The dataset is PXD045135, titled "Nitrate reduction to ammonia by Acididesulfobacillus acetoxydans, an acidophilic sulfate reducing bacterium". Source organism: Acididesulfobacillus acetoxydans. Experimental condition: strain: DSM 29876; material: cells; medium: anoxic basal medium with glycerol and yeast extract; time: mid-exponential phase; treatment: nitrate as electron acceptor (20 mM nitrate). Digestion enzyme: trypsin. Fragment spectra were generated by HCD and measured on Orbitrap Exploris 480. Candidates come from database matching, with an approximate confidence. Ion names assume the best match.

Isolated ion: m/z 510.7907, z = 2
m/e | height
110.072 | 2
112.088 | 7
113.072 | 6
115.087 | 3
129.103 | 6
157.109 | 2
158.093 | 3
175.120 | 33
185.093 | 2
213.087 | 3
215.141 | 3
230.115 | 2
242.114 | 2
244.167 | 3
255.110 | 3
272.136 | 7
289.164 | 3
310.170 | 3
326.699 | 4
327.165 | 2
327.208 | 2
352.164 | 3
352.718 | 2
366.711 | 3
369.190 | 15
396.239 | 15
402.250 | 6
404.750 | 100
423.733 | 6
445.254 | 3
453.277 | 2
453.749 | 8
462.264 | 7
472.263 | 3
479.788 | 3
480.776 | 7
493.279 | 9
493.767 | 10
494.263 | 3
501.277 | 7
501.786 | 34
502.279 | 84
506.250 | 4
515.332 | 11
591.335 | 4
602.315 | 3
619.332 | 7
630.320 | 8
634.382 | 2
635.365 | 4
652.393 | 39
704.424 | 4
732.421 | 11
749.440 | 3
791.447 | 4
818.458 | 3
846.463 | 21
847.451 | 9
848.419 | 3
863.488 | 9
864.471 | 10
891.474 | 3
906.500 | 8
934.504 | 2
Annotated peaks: 110.07 immonium H; 112.09 immonium R-NH3; 157.11 y1-H2O; 158.09 y1-NH3; 175.12 y1; 185.09 a2; 213.09 b2; 272.14 y2-NH3; 289.16 y2; 310.17 b5++; 326.70 y5++; 352.16 b3-NH3; 366.71 b6++; 369.19 b3; 396.24 y6-NH3++; 402.25 y3; 404.75 y6++; 423.73 b7++; 453.75 y7-NH3++; 462.26 y7++; 501.79 p-H2O++; 502.28 p-NH3++; 506.25 b4; 515.33 y4; 591.34 a5; 602.32 b5-NH3; 619.33 b5; 635.37 y5-NH3; 652.39 y5; 704.42 a6; 732.42 b6; 846.46 b7; 906.50 y7-NH3
Suggested sequence: PDRHLINR
Estimated probability: 99%
Error: +4.3 ppm | Matched intensity: 77% | Cleavages seen: 7 of 7 | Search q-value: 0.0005 | Protein's organism: Acididesulfobacillus acetoxydans | Measured neutral mass: 1019.567 Da | Order not shown by the fragments: none